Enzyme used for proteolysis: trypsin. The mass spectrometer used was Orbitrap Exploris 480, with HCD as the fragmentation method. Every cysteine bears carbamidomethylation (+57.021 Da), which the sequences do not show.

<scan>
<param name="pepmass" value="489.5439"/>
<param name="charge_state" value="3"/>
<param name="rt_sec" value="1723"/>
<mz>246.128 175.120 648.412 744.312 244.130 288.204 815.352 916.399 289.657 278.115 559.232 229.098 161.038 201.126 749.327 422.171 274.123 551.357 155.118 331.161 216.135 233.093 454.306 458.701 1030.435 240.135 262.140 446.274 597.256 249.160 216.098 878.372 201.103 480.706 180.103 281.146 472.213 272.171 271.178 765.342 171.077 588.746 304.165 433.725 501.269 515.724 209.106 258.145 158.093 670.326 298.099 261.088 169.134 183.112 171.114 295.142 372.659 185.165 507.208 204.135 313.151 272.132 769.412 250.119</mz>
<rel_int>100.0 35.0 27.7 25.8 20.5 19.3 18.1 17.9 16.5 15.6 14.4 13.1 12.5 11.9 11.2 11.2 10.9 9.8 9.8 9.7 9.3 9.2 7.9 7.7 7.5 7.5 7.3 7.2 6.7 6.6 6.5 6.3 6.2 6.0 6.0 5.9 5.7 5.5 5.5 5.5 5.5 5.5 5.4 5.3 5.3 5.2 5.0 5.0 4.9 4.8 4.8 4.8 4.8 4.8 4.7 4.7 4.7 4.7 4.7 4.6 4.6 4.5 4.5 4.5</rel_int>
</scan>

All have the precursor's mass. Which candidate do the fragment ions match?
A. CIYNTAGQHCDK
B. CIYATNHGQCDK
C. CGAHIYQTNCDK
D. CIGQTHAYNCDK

Select A (CIYNTAGQHCDK). b and y ions matched to peaks: 12 for A, 8 for B, 2 for C and 4 for D.

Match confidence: firm
Matched peaks:
262.140 → y2+
422.171 → y3+
559.232 → y4+
744.312 → y6+
372.659 → y6++
815.352 → y7+
916.399 → y8+
458.701 → y8++
1030.435 → y9+
515.724 → y9++
597.256 → y10++
274.123 → b2+
244.130 → y2-H2O+
507.208 → y9-NH3++
588.746 → y10-NH3++
246.128 → a2+
216.098 → internal NT
250.119 → internal YN-CO
278.115 → internal YN
298.099 → internal HC